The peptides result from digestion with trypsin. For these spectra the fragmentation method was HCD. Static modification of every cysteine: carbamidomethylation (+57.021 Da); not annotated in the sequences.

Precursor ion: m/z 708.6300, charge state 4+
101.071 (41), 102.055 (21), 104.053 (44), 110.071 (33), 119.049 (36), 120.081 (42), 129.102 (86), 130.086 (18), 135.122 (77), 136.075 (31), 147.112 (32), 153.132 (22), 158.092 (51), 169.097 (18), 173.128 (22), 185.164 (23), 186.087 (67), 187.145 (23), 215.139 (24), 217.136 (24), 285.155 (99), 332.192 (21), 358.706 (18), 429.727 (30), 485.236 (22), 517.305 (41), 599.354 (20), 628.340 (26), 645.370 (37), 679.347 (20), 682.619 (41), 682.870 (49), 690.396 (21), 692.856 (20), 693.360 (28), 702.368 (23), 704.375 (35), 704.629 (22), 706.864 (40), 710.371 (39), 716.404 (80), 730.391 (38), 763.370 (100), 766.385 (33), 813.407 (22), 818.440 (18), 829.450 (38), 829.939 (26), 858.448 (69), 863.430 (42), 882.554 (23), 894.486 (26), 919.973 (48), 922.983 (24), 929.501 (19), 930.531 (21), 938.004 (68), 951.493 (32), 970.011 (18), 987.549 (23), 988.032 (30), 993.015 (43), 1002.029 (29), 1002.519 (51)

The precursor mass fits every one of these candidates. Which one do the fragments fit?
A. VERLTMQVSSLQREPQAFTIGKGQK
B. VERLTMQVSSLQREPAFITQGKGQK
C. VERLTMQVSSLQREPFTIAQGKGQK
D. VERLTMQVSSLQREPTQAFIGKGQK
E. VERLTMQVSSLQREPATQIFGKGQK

Chosen: C (VERLTMQVSSLQREPFTIAQGKGQK).

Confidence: probable, 90%
Fragment matches: immonium Q at 101.071 | immonium E at 102.055 | immonium M at 104.053 | immonium F at 120.081 | y1-H2O at 129.102 | y1-NH3 at 130.086 | y1 at 147.112 | y3 at 332.192 | y7++ at 358.706 | b7++ at 429.727 | y5 at 517.305 | b5 at 599.354 | y6-NH3 at 628.340 | y6 at 645.370 | prec-NH3++++ at 704.375 | prec-NH3++++ isotope at 704.629 | y7 at 716.404 | b6 at 730.391 | b14++ at 829.450 | b7 at 858.448 | y16++ at 894.486 | y17-NH3++ at 929.501 | y9 at 930.531 | y17++ at 938.004 | b16++ at 951.493 | y18++ at 987.549 | b17-H2O++ at 993.015 | b17++ at 1002.029